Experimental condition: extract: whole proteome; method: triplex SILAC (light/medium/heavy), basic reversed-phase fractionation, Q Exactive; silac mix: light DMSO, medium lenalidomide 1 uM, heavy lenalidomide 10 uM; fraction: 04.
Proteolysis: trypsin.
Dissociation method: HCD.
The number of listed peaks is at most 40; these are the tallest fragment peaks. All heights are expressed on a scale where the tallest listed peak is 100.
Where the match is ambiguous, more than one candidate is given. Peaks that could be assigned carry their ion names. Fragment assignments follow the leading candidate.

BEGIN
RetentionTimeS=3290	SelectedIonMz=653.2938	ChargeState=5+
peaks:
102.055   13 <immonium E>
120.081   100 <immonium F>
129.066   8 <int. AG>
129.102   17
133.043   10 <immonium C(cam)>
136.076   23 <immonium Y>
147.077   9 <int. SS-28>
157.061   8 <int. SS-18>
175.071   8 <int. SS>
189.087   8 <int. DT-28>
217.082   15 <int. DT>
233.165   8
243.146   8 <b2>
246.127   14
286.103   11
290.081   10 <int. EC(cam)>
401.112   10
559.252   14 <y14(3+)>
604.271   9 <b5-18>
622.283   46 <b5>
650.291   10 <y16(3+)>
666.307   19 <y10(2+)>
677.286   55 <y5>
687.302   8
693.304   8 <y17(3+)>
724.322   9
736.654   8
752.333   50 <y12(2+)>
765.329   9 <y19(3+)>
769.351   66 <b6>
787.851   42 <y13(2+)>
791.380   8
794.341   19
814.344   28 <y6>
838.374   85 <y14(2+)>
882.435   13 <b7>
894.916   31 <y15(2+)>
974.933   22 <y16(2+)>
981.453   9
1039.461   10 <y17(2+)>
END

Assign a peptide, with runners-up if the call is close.
NKDTYFLSSEEC(cam)ITAGDFQNKHPNMC(cam)R (99%)

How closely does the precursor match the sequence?
We calculate m/z 653.2928, so the error is +1.5 ppm.